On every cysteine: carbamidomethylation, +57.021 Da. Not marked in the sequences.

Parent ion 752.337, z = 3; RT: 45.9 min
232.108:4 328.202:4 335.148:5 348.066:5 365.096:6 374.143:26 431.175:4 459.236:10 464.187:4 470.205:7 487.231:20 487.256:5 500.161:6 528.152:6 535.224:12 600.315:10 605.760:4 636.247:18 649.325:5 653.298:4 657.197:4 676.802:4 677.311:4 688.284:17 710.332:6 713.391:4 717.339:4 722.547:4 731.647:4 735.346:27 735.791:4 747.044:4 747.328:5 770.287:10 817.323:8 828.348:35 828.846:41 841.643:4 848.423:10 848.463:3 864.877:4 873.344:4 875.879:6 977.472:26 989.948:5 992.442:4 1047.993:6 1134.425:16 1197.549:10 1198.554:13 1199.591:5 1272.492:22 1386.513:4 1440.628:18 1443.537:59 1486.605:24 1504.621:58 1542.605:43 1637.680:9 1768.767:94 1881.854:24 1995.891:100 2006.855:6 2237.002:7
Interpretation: CVNIILVGDHGMEESHCER [very high, 99%]
Modifications: only the fixed ones | Molecular formula: C91H147N29O32S3 | Cleavages seen: 13 of 18 | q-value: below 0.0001 | Measured neutral mass: 2253.989 Da
What each peak is: 464.187 y3 | 688.284 y5 | 817.323 y6 | 1134.425 y9 | 636.247 y10 2+ | 1386.513 y11 | 1443.537 y12 | 1542.605 y13 | 828.348 y14 2+ | 1768.767 y15 | 1881.854 y16 | 1995.891 y17 | 1047.993 y18 2+ | 374.143 b3 | 487.231 b4 | 600.315 b5 | 713.391 b6 | 1637.680 y14-H2O | 875.879 y15-H2O 2+ | 989.948 y17-NH3 2+ | 470.205 b4-NH3 | 232.108 a2 | 459.236 a4 | 828.846 y14 2+ iso1
Apparently also in the isolation window: CM(+15.99)GYELSLAECR/2 at m/z 752.81, with 335.148 y2 | 365.096 b3 | 528.152 b4 | 535.224 y4 | 657.197 b5 | 735.346 y6 | 770.287 b6 | 848.423 y7 | 977.472 y8 | 1197.549 y10

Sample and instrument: The digest was prepared with trypsin. MS used: timsTOF Pro.